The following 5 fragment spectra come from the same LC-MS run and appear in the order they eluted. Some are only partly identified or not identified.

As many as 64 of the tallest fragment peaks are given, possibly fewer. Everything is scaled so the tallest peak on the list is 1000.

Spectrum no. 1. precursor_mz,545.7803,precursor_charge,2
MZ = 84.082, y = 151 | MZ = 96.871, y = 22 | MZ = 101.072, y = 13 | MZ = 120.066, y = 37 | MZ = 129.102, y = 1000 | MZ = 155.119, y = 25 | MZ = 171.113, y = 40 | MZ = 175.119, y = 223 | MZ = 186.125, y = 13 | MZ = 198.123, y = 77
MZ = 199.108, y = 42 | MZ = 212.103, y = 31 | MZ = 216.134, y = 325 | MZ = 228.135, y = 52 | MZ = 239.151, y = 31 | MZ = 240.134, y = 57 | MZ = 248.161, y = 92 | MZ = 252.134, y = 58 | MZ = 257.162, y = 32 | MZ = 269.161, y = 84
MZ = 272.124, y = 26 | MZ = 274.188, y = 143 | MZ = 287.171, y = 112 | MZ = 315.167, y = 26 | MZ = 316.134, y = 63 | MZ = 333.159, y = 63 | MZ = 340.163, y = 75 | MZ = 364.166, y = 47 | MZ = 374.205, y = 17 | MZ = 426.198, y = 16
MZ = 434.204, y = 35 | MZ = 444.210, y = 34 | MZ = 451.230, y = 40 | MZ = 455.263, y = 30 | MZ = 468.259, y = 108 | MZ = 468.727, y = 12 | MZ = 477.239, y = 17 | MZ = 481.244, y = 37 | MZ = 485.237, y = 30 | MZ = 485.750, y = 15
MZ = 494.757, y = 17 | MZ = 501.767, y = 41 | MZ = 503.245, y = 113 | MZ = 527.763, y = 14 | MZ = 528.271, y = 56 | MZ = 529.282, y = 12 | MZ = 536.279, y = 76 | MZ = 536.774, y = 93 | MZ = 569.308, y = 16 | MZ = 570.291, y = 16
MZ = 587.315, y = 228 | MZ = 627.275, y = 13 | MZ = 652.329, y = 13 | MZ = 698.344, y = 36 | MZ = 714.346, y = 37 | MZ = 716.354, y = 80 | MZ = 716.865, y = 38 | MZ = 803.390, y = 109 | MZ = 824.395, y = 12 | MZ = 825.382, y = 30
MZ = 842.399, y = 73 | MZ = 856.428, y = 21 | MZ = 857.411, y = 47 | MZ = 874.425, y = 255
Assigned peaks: 120.066 y1 +T | 248.161 y2 +K | 587.315 y5 +PNQ | 716.354 y6 +E | 803.390 y7 +S | 874.425 y8 +A | 501.767 y9^2+ +K | 216.134 b2 +SK | 287.171 b3 +A | 374.205 b4 +S | 503.245 b5 +E | 714.346 b7 +PN | 842.399 b8 +Q | 485.750 b9^2+ +K | 569.308 y5-H2O | 570.291 y5-NH3 | 698.344 y6-H2O | 857.411 y8-NH3 | 198.123 b2-H2O | 199.108 b2-NH3 | 269.161 b3-H2O | 485.237 b5-H2O | 824.395 b8-H2O | 825.382 b8-NH3 | 477.239 b9-NH3^2+ | 536.279 parent-H2O^2+ | 536.774 parent-NH3^2+ | 212.103 internal PN | 257.162 internal QK | 340.163 internal PNQ | 468.259 internal PNQK | 84.082 imm. K-NH3 | 101.072 imm. Q
Putative peptide: SKASEPNQKT via the M+1 peak
Confidence in the match: near certain, 99%
Runners-up: none
Bonds covered: 8 of 9 | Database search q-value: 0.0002 | Observed mass: 1089.546 Da (M+1 peak) | Order not shown by the fragments: P6-N7

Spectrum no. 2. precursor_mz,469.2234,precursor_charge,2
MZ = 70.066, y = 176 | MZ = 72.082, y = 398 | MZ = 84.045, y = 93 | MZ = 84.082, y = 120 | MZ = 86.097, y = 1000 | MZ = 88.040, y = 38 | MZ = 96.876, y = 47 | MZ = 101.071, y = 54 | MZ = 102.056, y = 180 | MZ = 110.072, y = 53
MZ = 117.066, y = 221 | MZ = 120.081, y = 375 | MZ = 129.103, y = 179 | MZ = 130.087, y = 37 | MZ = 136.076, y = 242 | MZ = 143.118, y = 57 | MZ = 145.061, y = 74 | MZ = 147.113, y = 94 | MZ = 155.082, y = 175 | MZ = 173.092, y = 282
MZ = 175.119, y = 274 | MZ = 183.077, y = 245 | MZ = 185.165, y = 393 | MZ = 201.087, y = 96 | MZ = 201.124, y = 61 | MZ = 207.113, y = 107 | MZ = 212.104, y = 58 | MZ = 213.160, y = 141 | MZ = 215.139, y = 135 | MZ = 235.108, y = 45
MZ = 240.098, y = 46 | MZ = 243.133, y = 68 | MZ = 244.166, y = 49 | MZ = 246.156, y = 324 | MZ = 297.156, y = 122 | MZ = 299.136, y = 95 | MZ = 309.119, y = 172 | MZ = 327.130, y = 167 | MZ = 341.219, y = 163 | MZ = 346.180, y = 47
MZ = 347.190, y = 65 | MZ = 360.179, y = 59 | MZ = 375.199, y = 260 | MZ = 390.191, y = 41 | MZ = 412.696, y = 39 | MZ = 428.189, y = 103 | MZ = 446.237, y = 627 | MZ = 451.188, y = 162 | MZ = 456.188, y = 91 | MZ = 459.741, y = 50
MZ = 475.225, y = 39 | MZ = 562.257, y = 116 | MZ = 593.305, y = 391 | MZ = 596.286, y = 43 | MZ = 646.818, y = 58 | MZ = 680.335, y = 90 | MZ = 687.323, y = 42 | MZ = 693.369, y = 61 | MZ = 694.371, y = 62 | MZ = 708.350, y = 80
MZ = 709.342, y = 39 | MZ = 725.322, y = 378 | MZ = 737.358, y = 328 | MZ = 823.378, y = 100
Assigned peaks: 175.119 y1 +R | 246.156 y2 +A | 375.199 y3 +E | 446.237 y4 +A | 593.305 y5 +F | 297.156 y5^2+ | 680.335 y6 +S | 737.358 y7 +G | 201.087 b2 +EA | 360.179 y7-H2O^2+ | 183.077 b2-H2O | 240.098 b3-H2O | 327.130 b4-H2O | 102.056 a1 | 173.092 a2 | 84.045 imm. E-H2O | 120.081 imm. F
Putative peptide: EAGSFAEAR
Confidence in the match: near certain, 99%
Runners-up: none
Bonds covered: 7 of 8 | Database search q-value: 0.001 | Observed mass: 936.432 Da | Order not shown by the fragments: E1-A2

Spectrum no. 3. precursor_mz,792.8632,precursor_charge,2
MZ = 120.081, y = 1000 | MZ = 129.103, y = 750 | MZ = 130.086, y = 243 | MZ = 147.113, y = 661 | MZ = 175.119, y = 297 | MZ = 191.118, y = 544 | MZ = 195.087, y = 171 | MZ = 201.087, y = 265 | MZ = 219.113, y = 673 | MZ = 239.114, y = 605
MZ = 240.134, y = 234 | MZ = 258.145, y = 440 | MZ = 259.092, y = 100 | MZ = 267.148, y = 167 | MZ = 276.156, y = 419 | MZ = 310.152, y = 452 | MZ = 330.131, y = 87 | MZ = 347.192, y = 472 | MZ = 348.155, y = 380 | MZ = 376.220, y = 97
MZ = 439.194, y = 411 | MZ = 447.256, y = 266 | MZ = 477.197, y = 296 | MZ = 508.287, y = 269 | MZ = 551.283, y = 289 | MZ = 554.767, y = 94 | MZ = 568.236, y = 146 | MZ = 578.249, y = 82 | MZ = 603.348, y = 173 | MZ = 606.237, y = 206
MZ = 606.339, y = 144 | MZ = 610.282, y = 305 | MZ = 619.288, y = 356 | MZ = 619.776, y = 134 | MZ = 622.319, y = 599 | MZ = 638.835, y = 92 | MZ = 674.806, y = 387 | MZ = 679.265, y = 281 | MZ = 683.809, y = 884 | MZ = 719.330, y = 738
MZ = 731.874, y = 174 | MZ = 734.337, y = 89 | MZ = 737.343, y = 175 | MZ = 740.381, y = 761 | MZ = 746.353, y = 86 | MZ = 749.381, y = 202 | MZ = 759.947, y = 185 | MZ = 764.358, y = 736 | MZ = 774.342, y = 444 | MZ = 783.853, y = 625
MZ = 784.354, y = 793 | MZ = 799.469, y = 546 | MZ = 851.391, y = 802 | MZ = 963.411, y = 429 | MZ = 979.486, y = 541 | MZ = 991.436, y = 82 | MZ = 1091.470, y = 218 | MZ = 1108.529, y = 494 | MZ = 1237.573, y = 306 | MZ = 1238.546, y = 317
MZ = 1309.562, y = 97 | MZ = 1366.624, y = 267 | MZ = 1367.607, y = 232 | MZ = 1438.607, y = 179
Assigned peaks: 147.113 y1 +K | 276.156 y2 +E | 347.192 y3 +A | 551.283 y5 +GF | 622.319 y6 +A | 737.343 y7 +D | 851.391 y8 +N | 979.486 y9 +K | 1108.529 y10 +E | 554.767 y10^2+ | 1237.573 y11 +E | 619.288 y11^2+ | 1366.624 y12 +E | 683.809 y12^2+ | 719.330 y13^2+ +A | 219.113 b2 +FA | 348.155 b3 +E | 477.197 b4 +E | 606.237 b5 +E | 734.337 b6 +K | 963.411 b8 +ND | 1091.470 b10 +AG | 1238.546 b11 +F | 619.776 b11^2+ | 1309.562 b12 +A | 1438.607 b13 +E | 129.103 y1-H2O | 130.086 y1-NH3 | 258.145 y2-H2O | 610.282 y11-H2O^2+ | 674.806 y12-H2O^2+ | 191.118 a2 | 578.249 a5 | 783.853 parent-H2O^2+ | 784.354 parent-NH3^2+ | 201.087 internal AE | 259.092 internal EE | 330.131 internal AEE | 120.081 imm. F
Putative peptide: FAEEEKNDAGFAEK
Confidence in the match: near certain, 99%
Runners-up: none
Bonds covered: 13 of 13 | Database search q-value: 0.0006 | Observed mass: 1583.712 Da | Order not shown by the fragments: none

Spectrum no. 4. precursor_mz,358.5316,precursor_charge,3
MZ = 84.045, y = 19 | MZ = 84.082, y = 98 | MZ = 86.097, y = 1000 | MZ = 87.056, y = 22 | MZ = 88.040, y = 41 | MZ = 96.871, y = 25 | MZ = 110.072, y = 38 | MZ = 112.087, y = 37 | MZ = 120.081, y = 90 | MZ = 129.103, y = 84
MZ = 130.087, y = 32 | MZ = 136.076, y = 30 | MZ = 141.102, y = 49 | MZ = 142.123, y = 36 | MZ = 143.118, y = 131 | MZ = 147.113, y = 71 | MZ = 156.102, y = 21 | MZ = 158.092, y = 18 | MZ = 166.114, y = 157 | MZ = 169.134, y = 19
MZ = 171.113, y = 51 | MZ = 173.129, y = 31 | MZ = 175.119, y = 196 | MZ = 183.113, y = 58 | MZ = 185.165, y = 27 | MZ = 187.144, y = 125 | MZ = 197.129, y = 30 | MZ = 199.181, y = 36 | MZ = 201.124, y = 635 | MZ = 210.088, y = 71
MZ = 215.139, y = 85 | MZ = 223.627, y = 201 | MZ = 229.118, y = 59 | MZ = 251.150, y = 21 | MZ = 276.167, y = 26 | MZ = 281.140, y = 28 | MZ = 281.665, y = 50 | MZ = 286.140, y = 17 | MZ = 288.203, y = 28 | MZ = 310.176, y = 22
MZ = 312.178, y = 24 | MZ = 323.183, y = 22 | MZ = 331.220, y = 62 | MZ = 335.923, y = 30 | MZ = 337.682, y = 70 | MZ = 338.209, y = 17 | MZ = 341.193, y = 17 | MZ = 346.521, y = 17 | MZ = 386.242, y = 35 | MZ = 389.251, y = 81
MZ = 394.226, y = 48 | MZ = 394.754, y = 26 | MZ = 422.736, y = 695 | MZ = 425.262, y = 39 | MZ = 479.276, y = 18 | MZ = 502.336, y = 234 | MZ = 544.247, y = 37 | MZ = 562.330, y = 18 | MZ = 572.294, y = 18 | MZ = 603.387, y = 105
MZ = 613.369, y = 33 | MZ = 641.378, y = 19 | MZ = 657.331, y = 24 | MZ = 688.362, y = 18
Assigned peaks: 175.119 y1 +R | 331.220 y2 +R | 166.114 y2^2+ | 223.627 y3^2+ +D | 281.140 y4^2+ +D | 337.682 y5^2+ +I | 394.226 y6^2+ +L | 422.736 y7^2+ +G | 479.276 y8^2+ +L | 229.118 b2 +DL | 286.140 b3 +G | 158.092 y1-NH3 | 544.247 y4-NH3 | 657.331 y5-NH3 | 88.040 a1 | 201.124 a2 | 143.118 internal LG-CO | 171.113 internal LG | 86.097 imm. L/I | 112.087 imm. R-NH3
Putative peptide: DLGLIDDRR via the M+1 peak
Confidence in the match: near certain, 99%
Runners-up: none
Bonds covered: 8 of 8 | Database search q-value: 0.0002 | Observed mass: 1072.573 Da (M+1 peak) | Order not shown by the fragments: none

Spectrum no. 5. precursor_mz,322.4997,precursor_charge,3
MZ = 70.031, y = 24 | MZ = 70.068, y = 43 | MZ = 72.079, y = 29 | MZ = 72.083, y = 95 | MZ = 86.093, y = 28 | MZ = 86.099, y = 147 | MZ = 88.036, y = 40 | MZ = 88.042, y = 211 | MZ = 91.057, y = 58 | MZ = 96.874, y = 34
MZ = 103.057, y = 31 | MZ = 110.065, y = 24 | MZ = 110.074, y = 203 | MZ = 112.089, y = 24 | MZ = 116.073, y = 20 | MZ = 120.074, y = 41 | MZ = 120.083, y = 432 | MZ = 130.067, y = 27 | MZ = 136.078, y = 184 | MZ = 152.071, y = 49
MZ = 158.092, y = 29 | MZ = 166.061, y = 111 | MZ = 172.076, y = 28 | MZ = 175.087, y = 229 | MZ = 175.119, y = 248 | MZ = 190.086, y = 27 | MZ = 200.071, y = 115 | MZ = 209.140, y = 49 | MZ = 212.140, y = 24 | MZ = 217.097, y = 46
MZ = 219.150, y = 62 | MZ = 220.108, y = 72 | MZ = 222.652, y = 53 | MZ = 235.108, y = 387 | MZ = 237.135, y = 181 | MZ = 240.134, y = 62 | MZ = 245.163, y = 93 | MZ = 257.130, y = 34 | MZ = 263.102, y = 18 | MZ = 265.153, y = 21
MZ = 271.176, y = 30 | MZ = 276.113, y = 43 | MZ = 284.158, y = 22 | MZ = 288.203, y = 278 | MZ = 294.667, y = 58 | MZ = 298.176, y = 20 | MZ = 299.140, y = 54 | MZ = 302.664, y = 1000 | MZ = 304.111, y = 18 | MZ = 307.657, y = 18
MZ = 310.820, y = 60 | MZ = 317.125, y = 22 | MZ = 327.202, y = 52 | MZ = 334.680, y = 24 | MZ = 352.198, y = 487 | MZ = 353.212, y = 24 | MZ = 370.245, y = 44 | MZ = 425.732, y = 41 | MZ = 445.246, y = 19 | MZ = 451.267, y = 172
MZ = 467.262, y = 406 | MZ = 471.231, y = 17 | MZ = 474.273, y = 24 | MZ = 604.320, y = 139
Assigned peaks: 175.119 y1 +R | 288.203 y2 +L | 451.267 y3 +Y | 604.320 y4 +H[+15.9949] | 302.664 y4^2+ | 352.198 y5^2+ +V | 425.732 y6^2+ +F | 284.158 y6^3+ | 263.102 b2 +DF | 158.092 y1-NH3 | 271.176 y2-NH3 | 235.108 a2 | 317.125 internal H[+15.9949]Y | 110.074 imm. H | 120.083 imm. F | 136.078 imm. Y
Putative peptide: DFVH[+15.9949]YLR
Confidence in the match: likely, 70%
Runners-up: none
Observed mass: 964.477 Da

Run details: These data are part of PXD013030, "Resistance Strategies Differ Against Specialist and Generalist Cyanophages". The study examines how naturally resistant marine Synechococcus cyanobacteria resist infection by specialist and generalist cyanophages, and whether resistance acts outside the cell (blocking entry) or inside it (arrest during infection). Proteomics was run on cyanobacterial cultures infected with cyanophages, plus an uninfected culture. Conditions of this sample: organism: Synechococcus; treatment: cyanophage infection. Proteolysis was carried out with trypsin. Setup: Q Exactive, HCD.